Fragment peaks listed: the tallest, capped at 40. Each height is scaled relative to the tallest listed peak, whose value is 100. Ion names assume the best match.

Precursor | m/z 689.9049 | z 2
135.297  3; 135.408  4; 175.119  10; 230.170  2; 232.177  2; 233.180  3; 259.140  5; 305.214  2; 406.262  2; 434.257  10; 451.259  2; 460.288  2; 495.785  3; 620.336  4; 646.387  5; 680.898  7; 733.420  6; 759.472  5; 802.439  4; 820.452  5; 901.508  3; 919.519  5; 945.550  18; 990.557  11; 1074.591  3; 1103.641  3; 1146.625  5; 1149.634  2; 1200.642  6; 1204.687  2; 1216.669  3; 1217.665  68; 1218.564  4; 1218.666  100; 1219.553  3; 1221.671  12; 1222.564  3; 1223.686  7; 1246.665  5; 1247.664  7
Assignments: 175.12 [y_1+ +R], 460.29 [y_4+ +AIT], 646.39 [y_6+ +SV], 759.47 [y_7+ +L], 945.55 [y_8+ +W], 434.26 [b_1+ +(tmtpro)-E], 620.34 [b_2+ +W], 733.42 [b_3+ +L], 820.45 [b_4+ +S], 919.52 [b_5+ +V], 990.56 [b_6+ +A], 1103.64 [b_7+ +I], 1204.69 [b_8+ +T], 259.14 [y_2-NH3+], 802.44 [b_4-H2O+], 901.51 [b_5-H2O+], 406.26 [a_1+], 680.90 [prec-H2O++], 305.21 [cleaved tag]
Putative peptide: (tmtpro)-EWLSVAITR (0.99)
Modified residues: a TMTpro tag on the N-terminus | Bond coverage: 8 of 8 | From protein: HECT domain E3 ubiquitin protein ligase 4 (Hectd4, E9Q2E4) | Neutral mass: 1377.795 Da

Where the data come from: Organism: Mus musculus. Conditions of this sample: extract: streptavidin-enriched biotinylated proteins; fraction: fraction 10. The protein sample was treated with trypsin for digestion. Frag. method: HCD.